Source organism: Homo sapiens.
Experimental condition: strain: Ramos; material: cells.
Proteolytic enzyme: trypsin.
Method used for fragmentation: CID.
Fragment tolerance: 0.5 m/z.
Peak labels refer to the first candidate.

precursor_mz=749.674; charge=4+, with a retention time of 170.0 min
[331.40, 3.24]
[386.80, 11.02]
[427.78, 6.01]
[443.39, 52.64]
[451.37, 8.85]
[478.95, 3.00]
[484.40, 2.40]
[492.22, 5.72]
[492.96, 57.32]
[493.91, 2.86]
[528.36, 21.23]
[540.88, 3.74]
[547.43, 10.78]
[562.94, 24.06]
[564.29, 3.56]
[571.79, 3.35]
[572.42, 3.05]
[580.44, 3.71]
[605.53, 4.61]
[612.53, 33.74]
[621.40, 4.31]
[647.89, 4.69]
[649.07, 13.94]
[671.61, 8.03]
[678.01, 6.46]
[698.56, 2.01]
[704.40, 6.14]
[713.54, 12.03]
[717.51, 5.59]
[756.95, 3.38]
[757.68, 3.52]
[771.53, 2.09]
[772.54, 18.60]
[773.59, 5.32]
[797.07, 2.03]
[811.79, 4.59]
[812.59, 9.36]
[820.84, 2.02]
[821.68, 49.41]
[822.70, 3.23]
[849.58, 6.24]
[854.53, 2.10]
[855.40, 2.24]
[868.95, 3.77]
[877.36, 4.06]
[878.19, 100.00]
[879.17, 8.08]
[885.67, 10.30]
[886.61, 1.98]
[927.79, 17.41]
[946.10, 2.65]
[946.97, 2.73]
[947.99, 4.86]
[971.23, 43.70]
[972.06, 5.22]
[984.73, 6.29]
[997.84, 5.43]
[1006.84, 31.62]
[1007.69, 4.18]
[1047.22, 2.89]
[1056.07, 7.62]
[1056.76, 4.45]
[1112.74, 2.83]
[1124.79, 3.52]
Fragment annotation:
- y1, 451.37
- y2, 580.44
- y3, 717.51
- y4, 854.53
- y6^2, 540.88
- y8^2, 649.07
- y9^2, 713.54
- y10^2, 756.95
- y11^2, 821.68
- y12^2, 878.19
- y13^2, 927.79
- y14^2, 971.23
- y15^2, 1006.84
- y15^3, 671.61
- y17^2, 1112.74
- b2, 547.43
- b4, 772.54
- b4^2, 386.80
- b5, 885.67
- b5^2, 443.39
- b6, 984.73
- b6^2, 492.96
- b7^2, 528.36
- b10^2, 678.01
- y11-H2O^2, 812.59
- b8-H2O, 1124.79
- b4+i, 773.59
- b5+i, 886.61
Likeliest peptide: [TMTpro]-ELPQLVASVIESESEILHHEK[TMTpro] (99%)
Modifications: a TMTpro tag on the N-terminus and a TMTpro tag on K21; Molecular formula: C121[13C]14H221N29[15N]4O42; Calculated monoisotopic mass: 2994.6523 Da; Intensity explained: 73%; Cleavages seen: 16 of 20; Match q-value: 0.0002; Species: Homo sapiens; Precursor neutral mass: 2994.667 Da; Residues whose order the peaks leave open: E1-L2, P3-Q4, S14-E15